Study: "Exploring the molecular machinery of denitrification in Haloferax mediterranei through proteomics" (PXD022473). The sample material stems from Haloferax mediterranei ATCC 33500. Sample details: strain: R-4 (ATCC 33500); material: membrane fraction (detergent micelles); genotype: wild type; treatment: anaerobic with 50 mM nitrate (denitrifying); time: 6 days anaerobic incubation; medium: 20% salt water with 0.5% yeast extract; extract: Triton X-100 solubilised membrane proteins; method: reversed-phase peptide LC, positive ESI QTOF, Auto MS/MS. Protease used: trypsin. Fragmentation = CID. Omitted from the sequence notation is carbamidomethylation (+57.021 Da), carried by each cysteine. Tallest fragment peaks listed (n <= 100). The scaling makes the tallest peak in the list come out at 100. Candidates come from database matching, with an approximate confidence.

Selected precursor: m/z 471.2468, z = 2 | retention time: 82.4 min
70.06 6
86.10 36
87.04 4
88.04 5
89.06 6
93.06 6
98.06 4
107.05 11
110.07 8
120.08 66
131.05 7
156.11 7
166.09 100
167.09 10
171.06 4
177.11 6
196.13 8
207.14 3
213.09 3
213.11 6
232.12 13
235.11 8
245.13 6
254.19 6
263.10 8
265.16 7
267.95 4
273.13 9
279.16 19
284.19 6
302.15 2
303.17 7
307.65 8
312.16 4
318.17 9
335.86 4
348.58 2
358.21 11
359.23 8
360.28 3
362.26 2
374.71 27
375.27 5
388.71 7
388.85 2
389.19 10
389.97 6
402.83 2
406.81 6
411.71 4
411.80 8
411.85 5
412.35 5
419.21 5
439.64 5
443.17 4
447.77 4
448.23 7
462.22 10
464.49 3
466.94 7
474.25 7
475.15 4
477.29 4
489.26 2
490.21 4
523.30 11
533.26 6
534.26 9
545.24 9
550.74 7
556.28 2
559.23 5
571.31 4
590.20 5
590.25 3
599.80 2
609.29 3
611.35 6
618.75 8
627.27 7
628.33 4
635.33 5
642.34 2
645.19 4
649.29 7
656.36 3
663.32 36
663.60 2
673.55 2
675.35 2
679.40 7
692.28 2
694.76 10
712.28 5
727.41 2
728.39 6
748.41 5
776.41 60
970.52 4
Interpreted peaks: 70.06 (imm P), 86.10 (imm L/I), 88.04 (imm D), 120.08 (imm F), 166.09 (y1), 235.11 (a2), 245.13 (internal-PF), 263.10 (b2), 388.71 (b6(2+)), 419.21 (b3), 523.30 (y4), 635.33 (a5), 663.32 (b5), 679.40 (y5), 776.41 (b6)
Potential peptides:
1) FDRPFLF, 0.65
2) another sequence or form, 0.35